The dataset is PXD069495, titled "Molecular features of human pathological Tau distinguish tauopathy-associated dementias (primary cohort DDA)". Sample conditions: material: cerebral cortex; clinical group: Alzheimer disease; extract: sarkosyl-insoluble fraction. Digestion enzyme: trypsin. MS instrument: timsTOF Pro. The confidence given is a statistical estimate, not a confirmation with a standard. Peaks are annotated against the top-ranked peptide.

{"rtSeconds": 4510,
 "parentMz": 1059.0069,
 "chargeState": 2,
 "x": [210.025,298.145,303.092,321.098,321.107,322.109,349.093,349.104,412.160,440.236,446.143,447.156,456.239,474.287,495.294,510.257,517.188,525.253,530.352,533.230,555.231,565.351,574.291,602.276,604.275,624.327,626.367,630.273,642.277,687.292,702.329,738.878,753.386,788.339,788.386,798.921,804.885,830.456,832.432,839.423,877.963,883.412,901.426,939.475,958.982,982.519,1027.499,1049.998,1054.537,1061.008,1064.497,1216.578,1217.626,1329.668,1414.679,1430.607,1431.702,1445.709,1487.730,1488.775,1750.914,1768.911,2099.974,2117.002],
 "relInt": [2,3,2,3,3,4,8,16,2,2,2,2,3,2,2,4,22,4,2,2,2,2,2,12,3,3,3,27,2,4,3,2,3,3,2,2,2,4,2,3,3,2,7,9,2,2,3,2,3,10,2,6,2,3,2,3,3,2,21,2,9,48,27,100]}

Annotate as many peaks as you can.
321.107 -> a2, 349.104 -> b2, 510.257 -> y4, 517.188 -> b4, 602.276 -> a5, 630.273 -> b5, 687.292 -> b6, 788.339 -> b7, 883.412 -> b8-18, 901.426 -> b8, 939.475 -> y8, 1049.998 -> parent-18(2+), 1064.497 -> b9, 1216.578 -> y10, 1329.668 -> y11, 1487.730 -> y13, 1750.914 -> y16-18, 1768.911 -> y16, 2117.002 -> parent

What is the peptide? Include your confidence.
C[Propionamide]C[Propionamide]PAIGTLYNTNTLESFK 99%

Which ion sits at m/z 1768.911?
The signal at m/z 1768.911 is annotated y16: the last 16 residues (PAIGTLYNTNTLESFK), charge 1+.

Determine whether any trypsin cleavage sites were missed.
There are none.